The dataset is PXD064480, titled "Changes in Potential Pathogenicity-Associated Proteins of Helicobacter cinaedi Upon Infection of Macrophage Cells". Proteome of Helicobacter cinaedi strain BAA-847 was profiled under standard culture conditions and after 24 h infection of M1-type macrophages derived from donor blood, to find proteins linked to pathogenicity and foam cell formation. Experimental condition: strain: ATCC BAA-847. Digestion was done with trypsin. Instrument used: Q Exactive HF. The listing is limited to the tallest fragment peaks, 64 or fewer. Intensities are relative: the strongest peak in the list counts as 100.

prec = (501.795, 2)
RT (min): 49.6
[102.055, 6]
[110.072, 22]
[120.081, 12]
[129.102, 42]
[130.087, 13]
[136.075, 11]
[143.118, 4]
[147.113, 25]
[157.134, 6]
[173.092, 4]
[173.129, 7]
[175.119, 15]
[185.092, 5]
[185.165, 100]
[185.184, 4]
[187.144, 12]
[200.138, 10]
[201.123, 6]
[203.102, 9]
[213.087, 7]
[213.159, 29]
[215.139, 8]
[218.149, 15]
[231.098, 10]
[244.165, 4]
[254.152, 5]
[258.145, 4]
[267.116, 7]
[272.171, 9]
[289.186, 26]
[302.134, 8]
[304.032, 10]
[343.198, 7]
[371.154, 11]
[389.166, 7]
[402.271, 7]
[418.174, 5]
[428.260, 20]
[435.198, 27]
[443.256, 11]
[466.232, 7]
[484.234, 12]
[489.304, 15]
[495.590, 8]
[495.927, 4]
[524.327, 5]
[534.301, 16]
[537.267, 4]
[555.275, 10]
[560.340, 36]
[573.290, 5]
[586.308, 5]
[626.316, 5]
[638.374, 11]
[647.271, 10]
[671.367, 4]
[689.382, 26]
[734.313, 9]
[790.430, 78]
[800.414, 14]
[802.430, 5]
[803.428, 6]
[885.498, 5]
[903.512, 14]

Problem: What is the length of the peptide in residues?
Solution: Residues: 10.

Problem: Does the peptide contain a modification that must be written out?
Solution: No reportable modification.

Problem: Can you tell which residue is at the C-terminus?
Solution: Lysine, written K.

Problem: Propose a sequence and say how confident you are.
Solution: VLTEASIAAK
Estimated confidence: very high

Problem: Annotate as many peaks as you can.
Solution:
147.113: y1
218.149: y2
289.186: y3
402.271: y4
489.304: y5
560.340: y6
689.382: y7
790.430: y8
903.512: y9
213.159: b2
129.102: y1-H2O
130.087: y1-NH3
200.138: y2-H2O
201.123: y2-NH3
671.367: y7-H2O
885.498: y9-H2O
185.165: a2
187.144: LT-CO internal
203.102: TE-CO internal
213.087: TE-H2O internal
215.139: LT internal
231.098: TE internal
302.134: TEA internal
343.198: ASIA internal
389.166: TEAS internal
102.055: Imm-E